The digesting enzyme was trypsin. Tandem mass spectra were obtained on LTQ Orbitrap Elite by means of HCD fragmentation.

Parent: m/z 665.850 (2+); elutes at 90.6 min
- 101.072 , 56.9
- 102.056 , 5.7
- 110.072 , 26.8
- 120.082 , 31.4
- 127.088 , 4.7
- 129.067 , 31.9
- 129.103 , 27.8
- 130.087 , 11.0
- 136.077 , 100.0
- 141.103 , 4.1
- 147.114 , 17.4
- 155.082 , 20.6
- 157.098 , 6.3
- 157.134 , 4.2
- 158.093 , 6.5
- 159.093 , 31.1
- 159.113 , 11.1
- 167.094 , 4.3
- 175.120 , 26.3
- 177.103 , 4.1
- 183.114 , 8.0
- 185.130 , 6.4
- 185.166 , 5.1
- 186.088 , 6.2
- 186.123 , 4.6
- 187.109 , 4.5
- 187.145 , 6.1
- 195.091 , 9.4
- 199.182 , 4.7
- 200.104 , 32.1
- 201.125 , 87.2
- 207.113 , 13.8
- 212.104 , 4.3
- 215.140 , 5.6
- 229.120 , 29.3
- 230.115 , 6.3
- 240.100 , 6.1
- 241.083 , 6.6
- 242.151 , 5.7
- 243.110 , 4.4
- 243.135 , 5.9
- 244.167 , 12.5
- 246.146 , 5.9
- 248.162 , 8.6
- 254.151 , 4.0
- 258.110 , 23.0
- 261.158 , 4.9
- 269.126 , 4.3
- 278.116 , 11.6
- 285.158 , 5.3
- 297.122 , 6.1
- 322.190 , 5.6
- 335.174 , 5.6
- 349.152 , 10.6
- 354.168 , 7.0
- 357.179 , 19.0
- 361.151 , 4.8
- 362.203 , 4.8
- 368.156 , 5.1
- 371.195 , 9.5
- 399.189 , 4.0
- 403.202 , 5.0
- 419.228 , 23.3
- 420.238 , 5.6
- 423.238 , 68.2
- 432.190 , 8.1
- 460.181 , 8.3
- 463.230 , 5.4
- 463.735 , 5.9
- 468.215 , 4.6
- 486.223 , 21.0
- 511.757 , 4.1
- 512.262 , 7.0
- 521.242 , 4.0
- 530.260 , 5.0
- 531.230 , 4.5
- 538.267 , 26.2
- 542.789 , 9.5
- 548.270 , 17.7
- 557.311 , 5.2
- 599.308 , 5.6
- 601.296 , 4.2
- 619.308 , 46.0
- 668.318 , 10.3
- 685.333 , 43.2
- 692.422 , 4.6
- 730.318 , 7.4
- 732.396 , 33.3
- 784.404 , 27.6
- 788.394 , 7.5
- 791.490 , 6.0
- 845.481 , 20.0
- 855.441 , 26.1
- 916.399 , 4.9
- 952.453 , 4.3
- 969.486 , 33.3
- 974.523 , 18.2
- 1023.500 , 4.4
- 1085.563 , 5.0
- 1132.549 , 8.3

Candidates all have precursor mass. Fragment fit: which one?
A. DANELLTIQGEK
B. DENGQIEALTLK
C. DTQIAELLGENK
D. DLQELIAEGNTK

DLQELIAEGNTK, option D. Match counts for b and y ions: 1 for A, 1 for B, 2 for C and 15 for D.

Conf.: 99%
Explained peaks: imm. Q = 101.072, imm. E = 102.056, y(1)-H2O = 129.103, y(1)-NH3 = 130.087, y(1) = 147.114, a(2) = 201.125, b(2) = 229.120, int(AEG-H2O) = 240.100, y(2) = 248.162, int(AEG) = 258.110, b(3) = 357.179, y(3) = 362.203, int(LQE) = 371.195, y(4) = 419.228, y(8)++ = 423.238, b(4)-H2O = 468.215, b(4) = 486.223, y(5)-H2O = 530.260, y(10)-H2O++ = 542.789, y(5) = 548.270, b(5) = 599.308, y(6)-H2O = 601.296, y(6) = 619.308, y(7) = 732.396, y(8) = 845.481, b(9) = 969.486, y(9) = 974.523, y(10)-NH3 = 1085.563